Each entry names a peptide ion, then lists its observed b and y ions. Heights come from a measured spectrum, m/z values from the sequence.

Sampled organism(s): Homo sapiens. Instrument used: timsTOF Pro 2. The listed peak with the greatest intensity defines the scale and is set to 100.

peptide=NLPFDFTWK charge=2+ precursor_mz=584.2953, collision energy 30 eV
333.192 52 y2
434.240 48 y3
581.308 16 y4
696.335 25 y5
843.404 22 y6
940.456 100 y7

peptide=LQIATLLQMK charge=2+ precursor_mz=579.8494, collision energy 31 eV
242.150 100 b2
278.153 72 y2
426.271 35 b4
733.428 78 y6
804.465 53 y7
917.549 84 y8

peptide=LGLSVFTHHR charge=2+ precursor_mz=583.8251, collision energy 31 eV
312.178 84 y2
371.229 9 b4
550.284 60 y4
617.366 76 b6
697.353 73 y5
796.421 100 y6
855.472 82 b8
883.453 51 y7
996.537 52 y8

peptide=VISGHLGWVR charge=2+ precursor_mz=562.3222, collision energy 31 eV
460.267 67 y3
494.272 50 b5
517.288 50 y4
607.356 15 b6
630.372 100 y5
767.431 60 y6
824.453 77 y7
911.485 53 y8
1024.569 45 y9